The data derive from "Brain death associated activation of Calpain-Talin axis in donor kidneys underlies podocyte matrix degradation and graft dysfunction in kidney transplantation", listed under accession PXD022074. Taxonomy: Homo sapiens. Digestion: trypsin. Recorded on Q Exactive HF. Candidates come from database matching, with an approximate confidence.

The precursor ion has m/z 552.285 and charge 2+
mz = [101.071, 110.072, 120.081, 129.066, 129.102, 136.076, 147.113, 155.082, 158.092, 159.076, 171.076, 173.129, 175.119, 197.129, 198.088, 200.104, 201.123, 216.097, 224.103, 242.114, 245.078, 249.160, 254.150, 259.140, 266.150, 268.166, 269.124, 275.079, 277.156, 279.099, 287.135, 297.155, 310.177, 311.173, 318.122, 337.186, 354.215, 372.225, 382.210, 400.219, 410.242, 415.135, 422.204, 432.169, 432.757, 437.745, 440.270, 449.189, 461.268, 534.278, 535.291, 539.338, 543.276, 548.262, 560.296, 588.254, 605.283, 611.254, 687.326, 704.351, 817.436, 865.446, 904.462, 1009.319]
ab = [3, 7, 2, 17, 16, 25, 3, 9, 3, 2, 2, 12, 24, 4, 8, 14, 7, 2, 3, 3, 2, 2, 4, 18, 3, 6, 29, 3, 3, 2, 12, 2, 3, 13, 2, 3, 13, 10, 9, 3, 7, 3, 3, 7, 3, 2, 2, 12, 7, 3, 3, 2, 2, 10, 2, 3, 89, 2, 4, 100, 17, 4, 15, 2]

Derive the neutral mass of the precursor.
Computed: 1102.555 Da. Method: (m/z − 1.00728) × 2.

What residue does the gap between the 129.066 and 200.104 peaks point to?
Taking the difference yields 71.038, in agreement with alanine (A), residue mass 71.037.

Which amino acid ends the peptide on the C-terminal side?
Arginine, symbol R.

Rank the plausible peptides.
AGASIVGVNC[Carbamidomethyl]R
Confidence: 0.99

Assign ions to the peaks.
175.119,y1
449.189,y3
548.262,y4
605.283,y5
704.351,y6
817.436,y7
904.462,y8
129.066,b2
200.104,b3
287.135,b4
400.219,b5
158.092,y1-NH3
318.122,y2-NH3
432.169,y3-NH3
588.254,y5-NH3
687.326,y6-NH3
269.124,b4-H2O
382.210,b5-H2O
101.071,a2
259.140,a4
372.225,a5
543.276,precursor-H2O++
159.076,internal AS
173.129,internal SI-CO
198.088,internal GAS-H2O
201.123,internal SI
216.097,internal GAS
275.079,internal NC[Carbamidomethyl]